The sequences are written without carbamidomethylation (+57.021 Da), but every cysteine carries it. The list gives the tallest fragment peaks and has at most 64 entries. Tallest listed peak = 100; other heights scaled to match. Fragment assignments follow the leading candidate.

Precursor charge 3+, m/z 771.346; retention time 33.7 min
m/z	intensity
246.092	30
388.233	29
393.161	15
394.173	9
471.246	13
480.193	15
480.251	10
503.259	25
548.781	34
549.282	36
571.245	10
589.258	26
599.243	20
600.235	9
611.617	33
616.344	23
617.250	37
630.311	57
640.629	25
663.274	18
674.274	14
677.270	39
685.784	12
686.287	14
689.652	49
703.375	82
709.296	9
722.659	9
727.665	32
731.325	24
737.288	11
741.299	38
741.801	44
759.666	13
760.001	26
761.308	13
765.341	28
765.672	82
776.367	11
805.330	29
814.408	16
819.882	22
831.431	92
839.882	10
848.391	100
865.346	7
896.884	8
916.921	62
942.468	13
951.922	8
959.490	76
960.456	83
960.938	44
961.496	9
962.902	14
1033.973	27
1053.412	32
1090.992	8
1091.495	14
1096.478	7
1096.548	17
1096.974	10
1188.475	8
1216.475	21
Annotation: 388.23 [y3 +NVR], 831.43 [y7], 959.49 [y8 +Q], 480.25 [y8(2+)], 1096.55 [y9 +H], 548.78 [y9(2+)], 630.31 [y10(2+) +Y], 776.37 [y12(2+) +YE], 819.88 [y13(2+) +S], 848.39 [y14(2+) +G], 916.92 [y15(2+) +H], 640.63 [y16(3+) +S], 1033.97 [y17(2+) +F], 689.65 [y17(3+)], 1090.99 [y18(2+) +N], 727.67 [y18(3+)], 246.09 [b2 +MN], 393.16 [b3 +F], 480.19 [b4 +S], 617.25 [b5 +H], 674.27 [b6 +G], 761.31 [b7 +S], 1053.41 [b9 +YE], 1216.48 [b10 +Y], 677.27 [b11(2+) +H], 741.30 [b12(2+) +Q], 962.90 [b16(2+)], 814.41 [y7-NH3], 942.47 [y8-NH3], 471.25 [y8-H2O(2+)], 839.88 [y14-NH3(2+)], 951.92 [y16-NH3(2+)], 599.24 [b5-H2O], 896.88 [b15-H2O(2+)], 589.26 [a5], 1188.48 [a10], 765.34 [precursor-H2O(3+)], 765.67 [precursor-NH3(3+)], 549.28 [y9(2+) 13C], 741.80 [b12(2+) 13C], 1091.50 [y18(2+) 13C]
Best hit: MNFSHGSYEYHQTS[Formyl]INNVR
Conf.: 50%
Also possible: MNFSHGSYEYHQT[Formyl]SINNVR, probability 40%
The peaks do not settle the modification site.
Neutral mass: 2311.016 Da

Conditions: This one is from Adineta vaga. The sample was digested using trypsin. The experiment used timsTOF Pro as its mass spectrometer.